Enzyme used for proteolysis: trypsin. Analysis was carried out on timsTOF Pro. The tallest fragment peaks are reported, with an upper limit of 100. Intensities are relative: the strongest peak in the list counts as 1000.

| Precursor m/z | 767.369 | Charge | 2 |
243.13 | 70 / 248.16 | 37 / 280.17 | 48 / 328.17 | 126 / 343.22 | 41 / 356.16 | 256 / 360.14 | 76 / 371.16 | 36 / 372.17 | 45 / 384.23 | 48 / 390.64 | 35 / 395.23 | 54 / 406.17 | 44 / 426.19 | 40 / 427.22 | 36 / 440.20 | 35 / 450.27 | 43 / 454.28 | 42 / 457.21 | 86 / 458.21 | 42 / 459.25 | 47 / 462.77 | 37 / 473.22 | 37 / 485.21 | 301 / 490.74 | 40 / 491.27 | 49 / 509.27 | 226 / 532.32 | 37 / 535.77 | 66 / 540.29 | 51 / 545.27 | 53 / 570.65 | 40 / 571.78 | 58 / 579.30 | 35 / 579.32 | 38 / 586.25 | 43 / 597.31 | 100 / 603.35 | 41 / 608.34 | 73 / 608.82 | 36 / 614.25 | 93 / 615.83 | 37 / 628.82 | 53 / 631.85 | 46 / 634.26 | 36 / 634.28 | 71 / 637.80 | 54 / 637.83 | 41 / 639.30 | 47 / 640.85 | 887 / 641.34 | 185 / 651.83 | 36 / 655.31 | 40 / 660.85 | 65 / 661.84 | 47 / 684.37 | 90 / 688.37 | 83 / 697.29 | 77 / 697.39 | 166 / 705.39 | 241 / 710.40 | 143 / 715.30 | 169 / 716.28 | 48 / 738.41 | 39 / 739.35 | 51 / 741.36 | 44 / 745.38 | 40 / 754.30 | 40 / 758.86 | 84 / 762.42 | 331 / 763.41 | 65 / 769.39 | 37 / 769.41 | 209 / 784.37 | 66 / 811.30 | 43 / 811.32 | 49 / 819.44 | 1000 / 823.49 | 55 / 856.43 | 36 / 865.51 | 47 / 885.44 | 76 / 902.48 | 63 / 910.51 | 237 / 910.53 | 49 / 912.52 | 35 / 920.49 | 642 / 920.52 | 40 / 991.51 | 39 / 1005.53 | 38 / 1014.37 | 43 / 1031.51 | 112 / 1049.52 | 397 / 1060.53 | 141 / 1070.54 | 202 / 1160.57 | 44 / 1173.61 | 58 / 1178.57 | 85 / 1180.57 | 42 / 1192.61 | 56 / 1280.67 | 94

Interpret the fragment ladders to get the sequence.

Given a precursor m/z of 767.369 and a charge of 2+, the neutral mass equals 1532.723 Da.

The y ladder begins at 19.018 (water plus a proton) and is read from the C-terminus:
y2 248.16: +229.14 = possibly K + T
y3 395.23: +147.07 = F
y4 509.27: +114.04 = N
y5 608.34: +99.07 = V
y6 705.39: +97.05 = P
y7 762.42: +57.03 = G
y8 819.44: +57.02 = G
y9 920.49: +101.05 = T
y10 1049.52: +129.03 = E
y11 1178.57: +129.05 = E
Mass difference, last y ion to MH+: 355.16 = a gap, left open

b ladder from the N-terminus, baseline proton = 1.007:
b 356.16: +355.15 = a gap, left open
b 485.21: +129.05 = E
b 614.25: +129.04 = E
b 715.30: +101.05 = T

Reading, N- to C-terminus: (355.15 Da)EETGGPVNF(229.14 Da) (unresolved stretches are given as masses).

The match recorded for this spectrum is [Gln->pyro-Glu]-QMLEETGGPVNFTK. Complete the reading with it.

- [Gln->pyro-Glu]-QML: calculated 355.157, observed 355.15
- TK: calculated 229.143, observed 229.14
Total: 1532.718 Da calculated, 1532.723 Da from the precursor.

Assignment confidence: very high
Marked peaks: 819.44: y8, 920.49: y9, 1049.52: y10, 762.42: y7, 485.21: b4, 356.16: b3, 705.39: y6, 509.27: y4, 715.30: b6, 328.17: a3, 1031.51: y10-18, 614.25: b5, 457.21: a4, 1178.57: y11, 688.37: y6-17, 697.29: b6-18, 360.14: int EET, 608.34: y5, 243.13: int LE, 902.48: y9-18, 395.23: y3, 811.32: b8-18, 1160.57: y11-18, 754.30: b7-18, 745.38: y7-17, 248.16: y2